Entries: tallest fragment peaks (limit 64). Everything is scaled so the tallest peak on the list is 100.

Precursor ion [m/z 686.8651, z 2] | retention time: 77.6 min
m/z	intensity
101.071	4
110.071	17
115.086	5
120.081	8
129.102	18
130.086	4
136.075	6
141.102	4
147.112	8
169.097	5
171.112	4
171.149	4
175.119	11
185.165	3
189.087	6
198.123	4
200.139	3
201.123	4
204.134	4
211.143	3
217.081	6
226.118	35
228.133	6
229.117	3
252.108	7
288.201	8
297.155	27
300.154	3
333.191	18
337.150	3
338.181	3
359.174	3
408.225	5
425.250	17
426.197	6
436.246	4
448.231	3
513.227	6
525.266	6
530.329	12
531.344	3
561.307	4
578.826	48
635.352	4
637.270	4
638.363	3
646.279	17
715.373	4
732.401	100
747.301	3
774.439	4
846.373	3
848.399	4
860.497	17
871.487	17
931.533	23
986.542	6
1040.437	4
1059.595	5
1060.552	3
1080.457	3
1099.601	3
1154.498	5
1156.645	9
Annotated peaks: [(101.07, "imm(Q)"), (136.08, "imm(Y)"), (175.12, "y1"), (189.09, "a2"), (198.12, "PQ-28 internal"), (200.14, "AK internal"), (201.12, "TV internal"), (217.08, "b2"), (226.12, "PQ internal"), (297.16, "PQA internal"), (338.18, "y2"), (425.25, "PQAK internal"), (426.20, "EPQA internal"), (513.23, "b5"), (578.83, "y10^2+"), (635.35, "y5"), (715.37, "y6-17"), (732.40, "y6"), (860.50, "y7"), (931.53, "y8"), (1059.60, "y9"), (1156.65, "y10")]
Assignment: SEPQAKPPTVYR [high]
Modifications: none; Molecular formula: C61H97N17O19; Calculated mass: 1371.7147 Da; Matched intensity: 58%; Bonds covered: 8 of 11; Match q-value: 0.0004; Organism: Vibrio cholerae; Neutral mass: 1371.716 Da; Stretches of unproven order: S1-E2, P8-V10

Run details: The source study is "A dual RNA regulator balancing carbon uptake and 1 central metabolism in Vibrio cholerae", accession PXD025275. This sample is of Vibrio cholerae O1 biovar El Tor str. N16961 origin. Recorded for this sample: material: cell lysate immunoprecipitate; genotype: wild type with SPA-tagged vcdP over-expression plasmid; treatment: anti-FLAG pull-down; medium: LB; time: mid-log phase. Proteins were digested with trypsin. Instrument and fragmentation method: Q Exactive Plus, HCD.